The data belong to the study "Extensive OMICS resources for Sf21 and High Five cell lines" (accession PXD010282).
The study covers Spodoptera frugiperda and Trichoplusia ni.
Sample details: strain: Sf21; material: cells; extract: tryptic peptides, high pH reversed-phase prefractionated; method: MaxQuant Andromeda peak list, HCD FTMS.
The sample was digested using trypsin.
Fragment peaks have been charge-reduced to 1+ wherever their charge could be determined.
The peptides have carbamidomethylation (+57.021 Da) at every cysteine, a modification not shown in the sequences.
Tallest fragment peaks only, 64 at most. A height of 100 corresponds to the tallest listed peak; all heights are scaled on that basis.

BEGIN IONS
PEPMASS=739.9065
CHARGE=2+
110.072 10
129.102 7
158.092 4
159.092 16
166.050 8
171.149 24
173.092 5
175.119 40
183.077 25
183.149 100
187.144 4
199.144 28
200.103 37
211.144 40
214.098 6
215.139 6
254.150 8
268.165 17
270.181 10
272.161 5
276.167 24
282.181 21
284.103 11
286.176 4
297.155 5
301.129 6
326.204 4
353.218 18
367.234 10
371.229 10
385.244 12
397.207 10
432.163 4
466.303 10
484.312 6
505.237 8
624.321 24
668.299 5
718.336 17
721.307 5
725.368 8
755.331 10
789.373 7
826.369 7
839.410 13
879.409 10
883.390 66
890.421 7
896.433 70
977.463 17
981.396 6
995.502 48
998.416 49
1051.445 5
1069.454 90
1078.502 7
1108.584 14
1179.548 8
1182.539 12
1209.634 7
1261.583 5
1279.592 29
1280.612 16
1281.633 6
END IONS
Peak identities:
y(1)+: 175.119
y(6)+: 624.321
y(7)+: 725.368
y(8)+: 839.410
y(9)+: 896.433
y(10)+: 995.502
y(11)+: 1108.584
y(12)+: 1209.634
b(2)+: 199.144
b(3)+: 270.181
b(4)+: 371.229
b(5)+: 484.312
y(1)-NH3+: 158.092
y(9)-NH3+: 879.409
b(4)-H2O+: 353.218
b(5)-H2O+: 466.303
a(2)+: 171.149
internal-VAT-H2O: 254.150
internal-ATL-H2O: 268.165
internal-VAT: 272.161
internal-ATL: 286.176
internal-VATL: 385.244
imm H: 110.072
Putative peptide: VVATLVGNTPSAGHR, almost certain, 99%
Chemical formula: C63H107N21O20
Measured neutral mass: 1477.798 Da
Order not shown by the fragments: P10-H14